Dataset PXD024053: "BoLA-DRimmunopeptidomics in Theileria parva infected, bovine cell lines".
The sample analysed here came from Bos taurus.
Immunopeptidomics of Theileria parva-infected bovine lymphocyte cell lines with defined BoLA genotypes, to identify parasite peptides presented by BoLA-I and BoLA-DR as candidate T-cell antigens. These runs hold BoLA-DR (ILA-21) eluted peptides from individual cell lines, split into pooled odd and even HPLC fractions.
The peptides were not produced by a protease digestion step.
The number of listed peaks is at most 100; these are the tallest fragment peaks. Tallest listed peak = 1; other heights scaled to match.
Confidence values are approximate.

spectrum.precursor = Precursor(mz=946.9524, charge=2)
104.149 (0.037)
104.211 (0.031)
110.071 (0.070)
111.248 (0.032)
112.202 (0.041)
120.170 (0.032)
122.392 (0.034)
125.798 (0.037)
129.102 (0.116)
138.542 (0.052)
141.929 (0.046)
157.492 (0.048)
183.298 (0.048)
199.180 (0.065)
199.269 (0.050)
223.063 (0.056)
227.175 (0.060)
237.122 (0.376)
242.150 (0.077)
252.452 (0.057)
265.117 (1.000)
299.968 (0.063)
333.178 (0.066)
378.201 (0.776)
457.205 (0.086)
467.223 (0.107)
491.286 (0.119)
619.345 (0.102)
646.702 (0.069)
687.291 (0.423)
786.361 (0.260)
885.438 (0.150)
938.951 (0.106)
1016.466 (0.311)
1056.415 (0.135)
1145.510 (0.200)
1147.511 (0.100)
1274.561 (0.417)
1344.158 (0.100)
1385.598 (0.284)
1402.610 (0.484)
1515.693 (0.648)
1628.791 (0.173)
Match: TYIIQEEMVVTEHVSD
Chance of being right: 0.99
Chemical formula: C82H129N19O30S
Theoretical neutral mass: 1891.8873 Da
Protein: Integral membrane protein 2C (ITM2C, A2VDN0)
Residues: 199-214
Precursor neutral mass: 1891.890 Da
Order taken from the database: T1-Y2, T11-E12, H13-D16
Explained peaks:
110.07 immonium H
199.18 II-CO internal
227.18 II internal
237.12 a2
242.15 IQ internal
265.12 b2
378.20 b3
457.21 y4
467.22 VTEH internal
491.29 b4
619.35 b5
687.29 y6
786.36 y7
885.44 y8
1016.47 y9
1145.51 y10
1274.56 y11
1385.60 y12-NH3
1402.61 y12
1515.69 y13
1628.79 y14